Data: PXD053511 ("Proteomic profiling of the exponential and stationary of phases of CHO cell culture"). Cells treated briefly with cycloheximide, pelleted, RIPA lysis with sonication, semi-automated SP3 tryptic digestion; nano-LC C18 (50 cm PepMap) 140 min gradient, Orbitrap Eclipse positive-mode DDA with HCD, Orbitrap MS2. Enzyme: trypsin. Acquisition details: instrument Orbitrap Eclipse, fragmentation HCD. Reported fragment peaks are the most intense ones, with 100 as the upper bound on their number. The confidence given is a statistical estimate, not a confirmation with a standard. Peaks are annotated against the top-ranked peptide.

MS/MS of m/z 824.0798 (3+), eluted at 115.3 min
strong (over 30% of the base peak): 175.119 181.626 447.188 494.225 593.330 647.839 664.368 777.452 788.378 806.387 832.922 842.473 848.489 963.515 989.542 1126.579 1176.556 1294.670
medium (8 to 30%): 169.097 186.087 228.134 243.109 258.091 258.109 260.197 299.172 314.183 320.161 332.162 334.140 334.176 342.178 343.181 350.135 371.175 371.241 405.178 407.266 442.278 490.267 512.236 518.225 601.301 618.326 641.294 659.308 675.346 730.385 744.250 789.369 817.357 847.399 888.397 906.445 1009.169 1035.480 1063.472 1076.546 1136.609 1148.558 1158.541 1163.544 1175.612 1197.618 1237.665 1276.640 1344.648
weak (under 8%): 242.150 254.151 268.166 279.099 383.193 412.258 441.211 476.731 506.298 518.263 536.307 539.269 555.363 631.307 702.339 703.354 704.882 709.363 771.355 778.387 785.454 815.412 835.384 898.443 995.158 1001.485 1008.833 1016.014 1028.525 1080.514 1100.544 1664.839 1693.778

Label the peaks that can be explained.
mz,ion
260.20,y2 +IK
407.27,y3 +F
536.31,y4 +E
593.33,y5 +G
664.37,y6 +A
777.45,y7 +L
848.49,y8 +A
963.52,y9 +D
1126.58,y10 +Y
1197.62,y11 +A
1294.67,y12 +P
647.84,y12++
1664.84,y16
832.92,y16++
898.44,y17++ +M
186.09,b2 +GQ
243.11,b3 +G
342.18,b4 +V
618.33,b6 +YL
675.35,b7 +G
806.39,b8 +M
1063.47,b11 +PGC
1176.56,b12 +L
1344.65,b14 +PA
1693.78,b17 +YDA
601.30,b6-NH3
788.38,b8-H2O
789.37,b8-NH3
1158.54,b12-H2O
314.18,a4
1035.48,a11
1148.56,a12
169.10,int PA
242.15,int LAG
258.09,int PGC
258.11,int AGE
279.10,int YD
320.16,int GVY
332.16,int PAY
334.14,int GEF
334.18,int YLG
350.14,int AYD
371.18,int PGCL
405.18,int AGEF
447.19,int PAYD
518.23,int PAYDA
539.27,int PGCLPA
631.31,int PAYDAL

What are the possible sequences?
GQGVYLGMPGCLPAYDALAGEFIK 99%

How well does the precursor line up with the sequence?
We calculate m/z 824.0764, so the error is +4.2 ppm.

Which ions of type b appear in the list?
b2, b3, b4, b6, b7, b8, b11, b12, b14 and b17.

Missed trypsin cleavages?
It has none.